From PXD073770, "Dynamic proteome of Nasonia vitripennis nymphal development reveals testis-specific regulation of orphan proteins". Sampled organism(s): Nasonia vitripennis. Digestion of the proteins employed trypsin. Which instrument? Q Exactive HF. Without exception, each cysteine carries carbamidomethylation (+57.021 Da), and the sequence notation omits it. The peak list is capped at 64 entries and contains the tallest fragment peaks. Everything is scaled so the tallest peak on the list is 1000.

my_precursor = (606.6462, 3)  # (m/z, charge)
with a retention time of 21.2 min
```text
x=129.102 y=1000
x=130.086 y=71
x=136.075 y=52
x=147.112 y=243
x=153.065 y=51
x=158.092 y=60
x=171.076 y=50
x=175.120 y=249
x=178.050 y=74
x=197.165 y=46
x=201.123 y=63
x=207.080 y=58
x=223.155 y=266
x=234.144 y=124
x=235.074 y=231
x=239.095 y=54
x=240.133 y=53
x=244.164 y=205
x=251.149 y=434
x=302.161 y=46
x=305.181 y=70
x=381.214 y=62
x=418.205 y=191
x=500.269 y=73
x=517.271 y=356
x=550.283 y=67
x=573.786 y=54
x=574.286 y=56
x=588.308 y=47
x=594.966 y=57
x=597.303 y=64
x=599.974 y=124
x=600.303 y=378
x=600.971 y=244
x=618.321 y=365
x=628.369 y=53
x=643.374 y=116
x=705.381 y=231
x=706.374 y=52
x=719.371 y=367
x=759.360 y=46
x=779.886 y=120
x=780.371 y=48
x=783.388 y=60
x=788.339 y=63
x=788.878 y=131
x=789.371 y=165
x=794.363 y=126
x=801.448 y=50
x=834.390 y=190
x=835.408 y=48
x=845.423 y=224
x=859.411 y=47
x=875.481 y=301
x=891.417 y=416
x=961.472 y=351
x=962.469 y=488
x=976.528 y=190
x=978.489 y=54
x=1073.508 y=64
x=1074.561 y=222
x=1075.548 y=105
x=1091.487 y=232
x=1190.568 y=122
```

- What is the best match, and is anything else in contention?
  KLEEKVEAGDTTVQDR
Confidence: confident

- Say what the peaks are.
  158.092: y1-17, 175.120: y1, 201.123: int(TV), 418.205: y3, 500.269: b4, 517.271: y4, 550.283: b10^2+, 600.303: y5-18, 600.971: precursor-17^3+, 618.321: y5, 628.369: b5, 719.371: y6, 779.886: y14-18^2+, 780.371: y14-17^2+, 788.878: y14^2+, 834.390: y7, 845.423: y15^2+, 891.417: y8, 962.469: y9, 1091.487: y10, 1190.568: y11

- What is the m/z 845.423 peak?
  Ion y15^2+ is the peak at m/z 845.423: the last 15 residues (LEEKVEAGDTTVQDR), charge 2+.